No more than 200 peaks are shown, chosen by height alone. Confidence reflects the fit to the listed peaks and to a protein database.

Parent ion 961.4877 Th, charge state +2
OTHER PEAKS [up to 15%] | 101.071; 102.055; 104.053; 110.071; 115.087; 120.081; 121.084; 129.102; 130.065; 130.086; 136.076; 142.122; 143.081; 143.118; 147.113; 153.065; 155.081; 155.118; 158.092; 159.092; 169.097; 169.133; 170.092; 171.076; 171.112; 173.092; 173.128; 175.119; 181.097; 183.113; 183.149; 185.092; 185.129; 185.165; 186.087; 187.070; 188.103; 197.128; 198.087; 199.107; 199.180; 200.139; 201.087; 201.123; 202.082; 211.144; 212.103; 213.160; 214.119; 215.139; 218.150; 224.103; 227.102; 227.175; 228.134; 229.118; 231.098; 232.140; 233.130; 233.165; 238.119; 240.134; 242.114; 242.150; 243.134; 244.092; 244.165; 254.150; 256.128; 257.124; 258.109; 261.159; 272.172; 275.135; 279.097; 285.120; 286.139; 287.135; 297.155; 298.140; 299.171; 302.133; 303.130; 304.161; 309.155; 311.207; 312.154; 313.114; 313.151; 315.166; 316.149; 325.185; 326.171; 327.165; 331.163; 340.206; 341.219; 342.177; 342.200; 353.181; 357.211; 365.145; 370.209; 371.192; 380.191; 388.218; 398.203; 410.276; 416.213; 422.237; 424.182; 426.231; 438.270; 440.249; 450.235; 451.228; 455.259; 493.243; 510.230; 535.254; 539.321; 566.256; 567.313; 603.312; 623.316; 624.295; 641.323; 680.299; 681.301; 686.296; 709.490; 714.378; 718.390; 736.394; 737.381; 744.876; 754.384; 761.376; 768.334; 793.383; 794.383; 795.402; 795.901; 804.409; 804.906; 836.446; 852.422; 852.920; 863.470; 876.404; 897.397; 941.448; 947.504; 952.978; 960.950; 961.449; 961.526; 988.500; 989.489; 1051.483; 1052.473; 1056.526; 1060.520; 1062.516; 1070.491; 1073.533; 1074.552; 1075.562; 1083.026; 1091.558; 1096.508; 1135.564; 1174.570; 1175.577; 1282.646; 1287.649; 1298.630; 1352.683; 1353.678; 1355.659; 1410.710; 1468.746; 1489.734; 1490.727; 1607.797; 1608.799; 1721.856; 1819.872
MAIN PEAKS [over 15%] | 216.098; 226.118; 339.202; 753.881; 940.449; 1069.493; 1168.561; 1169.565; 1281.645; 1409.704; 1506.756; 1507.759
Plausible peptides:
#1 LSNTPGALVEFLNDFER | secure, 99%
Precursor mass error: +1.4 ppm
Matched intensity: 74%
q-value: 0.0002
Observed mass: 1920.961 Da
Order not fixed by the main ion series: L1-S2
Explained peaks:
mz,ion
102.06,immonium E
120.08,immonium F
121.08,immonium F isotope
155.08,internal PG
158.09,y(1)-NH3
171.11,internal TP-CO
173.13,a(2)
175.12,y(1)
181.10,internal TP-H2O
183.11,b(2)-H2O
185.13,internal AL
185.17,internal LV-CO
188.10,internal NT-CO
198.09,internal NT-H2O
199.11,internal TP
200.14,internal LN-CO
201.12,b(2)
202.08,internal SN
213.16,internal LV
216.10,internal NT
226.12,internal PGA
228.13,internal LN
229.12,internal VE
233.17,internal FL-CO
238.12,internal TPG-H2O
242.15,internal GAL
256.13,internal TPG
261.16,internal FL
285.12,internal SNT-H2O
287.14,y(2)-NH3
297.16,b(3)-H2O
298.14,b(3)-NH3
303.13,internal SNT
304.16,y(2)
313.15,internal NTP
315.17,b(3)
327.17,internal TPGA
339.20,internal PGAL
340.21,internal PGAL isotope
341.22,internal GALV
342.20,internal LVE
388.22,a(4)
398.20,b(4)-H2O
416.21,b(4)
438.27,internal PGALV
451.23,y(3)
535.25,y(8)²⁺
566.26,y(4)
567.31,internal PGALVE
623.32,b(7)-H2O
624.30,b(7)-NH3
641.32,b(7)
680.30,y(5)
681.30,y(5) isotope
736.39,b(8)-H2O
737.38,b(8)-NH3
744.88,y(13)-H2O²⁺
753.88,y(13)²⁺
754.38,y(13)²⁺ isotope
793.38,y(6)
794.38,y(6) isotope
795.40,y(14)-H2O²⁺
795.90,y(14)-H2O²⁺ isotope
804.41,y(14)²⁺
804.91,y(14)²⁺ isotope
836.45,b(9)-NH3
852.42,y(15)-H2O²⁺
852.92,y(15)-H2O²⁺ isotope
940.45,y(7)
941.45,y(7) isotope
952.98,precursor-NH3²⁺
1051.48,y(8)-H2O
1052.47,y(8)-NH3
1069.49,y(8)
1070.49,y(8) isotope
1168.56,y(9)
1169.57,y(9) isotope
1281.65,y(10)
1282.65,y(10) isotope
1352.68,y(11)
1353.68,y(11) isotope
1409.70,y(12)
1410.71,y(12) isotope
1489.73,y(13)-NH3
1490.73,y(13)-NH3 isotope
1506.76,y(13)
1507.76,y(13) isotope
1607.80,y(14)
1608.80,y(14) isotope
1721.86,y(15)

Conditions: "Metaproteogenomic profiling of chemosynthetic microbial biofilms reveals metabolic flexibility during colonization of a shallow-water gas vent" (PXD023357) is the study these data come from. Sample details: organism: microbial mat metagenome (Epsilon- and Gammaproteobacteria); material: filamentous microbial biofilm; setting: shallow-water marine gas vent, about 3 m depth; extract: total protein, Laemmli buffer and urea, in-gel trypsin digest; method: label-free nanoLC-MS/MS, C18, Q Exactive HF, data-dependent acquisition. The digest was prepared with trypsin.